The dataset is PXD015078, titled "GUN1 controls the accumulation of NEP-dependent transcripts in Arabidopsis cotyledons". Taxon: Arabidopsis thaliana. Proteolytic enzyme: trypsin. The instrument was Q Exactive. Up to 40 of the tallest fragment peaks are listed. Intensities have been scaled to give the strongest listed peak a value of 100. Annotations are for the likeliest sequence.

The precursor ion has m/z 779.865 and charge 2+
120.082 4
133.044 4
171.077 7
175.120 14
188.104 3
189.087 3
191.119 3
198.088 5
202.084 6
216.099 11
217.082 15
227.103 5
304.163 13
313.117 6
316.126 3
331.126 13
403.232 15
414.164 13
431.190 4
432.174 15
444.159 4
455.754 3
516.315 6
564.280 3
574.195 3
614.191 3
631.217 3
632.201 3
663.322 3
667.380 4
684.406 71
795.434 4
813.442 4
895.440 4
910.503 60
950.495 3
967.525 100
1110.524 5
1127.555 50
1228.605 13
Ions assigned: y1 +R (175.120); y2 +E (304.163); y3 +V (403.232); y4 +L (516.315); y6 +PA (684.406); y7 +E (813.442); y8 +P (910.503); y8^2 (455.754); y9 +G (967.525); y10 +C[+57.0215] (1127.555); y10^2 (564.280); y11 +T (1228.605); b2 +TD (217.082); b3 +N (331.126); b4 +T (432.174); y6-NH3 (667.380); y7-H2O (795.434); y9-NH3 (950.495); y10-NH3 (1110.524); b3-H2O (313.117); b4-H2O (414.164); b5-H2O (574.195); b6-H2O (631.217); b6-NH3 (632.201); a2 (189.087); int(NT-CO) (188.104); int(NT-H2O) (198.088); int(NT) (216.099); int(PE) (227.103); int(C[+57.0215]GPE) (444.159); imm C(cam) (133.044)
Candidate: TDNTC[+57.0215]GPEPALVER [99%]
Elemental formula: C63H103N19O25S
Theoretical neutral mass: 1557.7093 Da
Share of listed intensity explained: 93%
Bonds covered: 11 of 13
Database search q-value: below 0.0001
Residues whose order the peaks leave open: T1-D2, P9-A10